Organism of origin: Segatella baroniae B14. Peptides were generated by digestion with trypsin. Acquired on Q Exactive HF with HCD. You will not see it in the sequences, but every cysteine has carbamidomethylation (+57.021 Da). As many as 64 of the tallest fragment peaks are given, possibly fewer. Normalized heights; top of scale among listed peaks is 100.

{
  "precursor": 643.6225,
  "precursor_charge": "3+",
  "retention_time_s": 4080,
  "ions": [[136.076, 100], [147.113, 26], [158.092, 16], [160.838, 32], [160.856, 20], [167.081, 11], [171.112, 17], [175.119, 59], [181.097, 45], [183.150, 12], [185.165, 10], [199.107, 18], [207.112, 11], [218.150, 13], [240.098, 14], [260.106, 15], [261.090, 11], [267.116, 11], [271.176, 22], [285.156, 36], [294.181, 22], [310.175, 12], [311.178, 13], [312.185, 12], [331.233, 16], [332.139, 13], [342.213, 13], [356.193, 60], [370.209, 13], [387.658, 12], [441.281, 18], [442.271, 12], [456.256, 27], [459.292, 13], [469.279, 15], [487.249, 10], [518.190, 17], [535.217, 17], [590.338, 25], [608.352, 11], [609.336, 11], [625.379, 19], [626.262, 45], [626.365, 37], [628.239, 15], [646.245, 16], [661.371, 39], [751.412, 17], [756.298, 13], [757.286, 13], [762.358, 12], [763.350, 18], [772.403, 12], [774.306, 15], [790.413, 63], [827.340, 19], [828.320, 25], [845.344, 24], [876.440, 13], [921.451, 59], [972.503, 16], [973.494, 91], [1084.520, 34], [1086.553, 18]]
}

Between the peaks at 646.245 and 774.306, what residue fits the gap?
The separation is 128.061, consistent with glutamine (Q) at residue mass 128.059.

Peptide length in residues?
Residue count: 16.

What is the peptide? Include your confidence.
QMEEQQAYMEAMQLAK
Estimated probability: 0.99
Alternatives: nothing close

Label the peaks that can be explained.
147.11  y1
218.15  y2
331.23  y3
459.29  y4
590.34  y5
661.37  y6
790.41  y7
921.45  y8
1084.52  y9
260.11  b2
518.19  b4
646.25  b5
774.31  b6
845.34  b7
441.28  y4-H2O
442.27  y4-NH3
772.40  y7-H2O
628.24  b5-H2O
756.30  b6-H2O
757.29  b6-NH3
827.34  b7-H2O
828.32  b7-NH3
136.08  immonium Y